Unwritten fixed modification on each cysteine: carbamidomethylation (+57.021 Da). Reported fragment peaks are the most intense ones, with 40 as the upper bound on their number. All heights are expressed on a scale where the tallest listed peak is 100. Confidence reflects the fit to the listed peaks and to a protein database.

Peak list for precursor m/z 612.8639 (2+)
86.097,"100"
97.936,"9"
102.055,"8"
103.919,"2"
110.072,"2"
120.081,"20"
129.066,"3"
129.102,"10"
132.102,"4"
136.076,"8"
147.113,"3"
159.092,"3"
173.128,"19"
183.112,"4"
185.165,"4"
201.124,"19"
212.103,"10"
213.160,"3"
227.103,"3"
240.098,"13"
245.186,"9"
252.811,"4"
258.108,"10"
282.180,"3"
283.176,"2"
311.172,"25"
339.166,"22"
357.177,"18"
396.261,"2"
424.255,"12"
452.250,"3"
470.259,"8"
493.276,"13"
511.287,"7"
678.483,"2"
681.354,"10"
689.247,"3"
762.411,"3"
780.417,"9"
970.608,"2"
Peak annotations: y_1 132.10 | y_2 245.19 | b_2 258.11 | b_3 357.18 | b_4 470.26 | b_6 681.35 | b_7 780.42 | b_2-H2O 240.10 | b_3-H2O 339.17 | b_4-H2O 452.25 | b_7-H2O 762.41 | a_1 102.06 | internal IS-CO 173.13 | internal IS-H2O 183.11 | internal VI-CO 185.17 | internal IS 201.12 | internal PN 212.10 | internal VI 213.16 | internal PNV 311.17 | internal VIPN 424.26 | internal PNVIS 511.29 | imm. L/I 86.10
Peptide call: EQVIPNVISLL
How sure: 99%
Modified residues: none | Bond coverage: 7 of 10 | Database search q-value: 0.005 | Specificity: one end was not made by the enzyme | Stretches of unproven order: E1-Q2, P5-N6, I8-S9

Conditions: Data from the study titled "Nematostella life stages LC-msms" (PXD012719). Taxon: Nematostella vectensis. The digest was prepared with trypsin. MS instrument: Q Exactive | fragmentation: HCD.